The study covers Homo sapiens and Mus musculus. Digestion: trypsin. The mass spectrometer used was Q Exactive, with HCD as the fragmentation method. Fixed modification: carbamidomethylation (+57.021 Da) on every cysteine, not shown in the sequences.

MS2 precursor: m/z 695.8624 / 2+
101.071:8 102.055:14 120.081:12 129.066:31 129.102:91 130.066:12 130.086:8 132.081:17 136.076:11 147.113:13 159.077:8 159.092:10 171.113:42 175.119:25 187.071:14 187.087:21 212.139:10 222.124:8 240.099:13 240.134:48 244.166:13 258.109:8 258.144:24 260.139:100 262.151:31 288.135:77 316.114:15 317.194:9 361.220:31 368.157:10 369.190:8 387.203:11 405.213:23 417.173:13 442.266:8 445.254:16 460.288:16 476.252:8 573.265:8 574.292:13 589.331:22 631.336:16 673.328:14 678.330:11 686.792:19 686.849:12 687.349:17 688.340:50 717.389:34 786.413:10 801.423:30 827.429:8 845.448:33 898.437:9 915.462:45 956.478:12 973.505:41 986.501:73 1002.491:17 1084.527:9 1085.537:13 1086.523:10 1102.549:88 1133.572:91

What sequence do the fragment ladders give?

The neutral mass calculated from the precursor m/z 695.8624 and charge 2+ is 1389.710 Da.

y ladder (C-terminus first), start = water + proton (19.018):
y1 175.119: +156.101 = R
y3 317.194: +142.075 = a gap consistent with A + A
y4 445.254: +128.060 = Q
y5 574.292: +129.038 = E
y6 688.340: +114.048 = N
y7 801.423: +113.083 = L/I
y8 915.462: +114.039 = N
y9 986.501: +71.039 = A
y10 1133.572: +147.071 = F
Beyond the last y ion, up to the whole peptide (MH+): 257.15 = a mass that would fit E + K, or R + T

Starting from a proton (1.007), the b series reads from the N-terminus:
b2 258.144: +257.137 = a mass that would fit E + K, or R + T
b3 405.213: +147.069 = F
b4 476.252: +71.039 = A

Putting the steps together: {257.137}FANLNEQ{142.075}R. This is not a full sequence. L = Leu or Ile.

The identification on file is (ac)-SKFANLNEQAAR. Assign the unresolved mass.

(ac)-SK weighs 257.138, for the gap of 257.137.
AA weighs 142.074, for the gap of 142.075.
The peptide's calculated mass is 1389.700 Da.

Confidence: high, 90%
Annotation: 101.071: immonium Q, 102.055: a1, 120.081: immonium F, 175.119: y1, 240.134: b2-18, 258.144: b2, 317.194: y3, 387.203: b3-18, 405.213: b3, 445.254: y4, 476.252: b4, 573.265: b5-17, 574.292: y5, 631.336: y11(2+), 686.849: precursor-18(2+), 687.349: precursor-17(2+), 688.340: y6, 801.423: y7, 898.437: y8-17, 915.462: y8, 986.501: y9, 1133.572: y10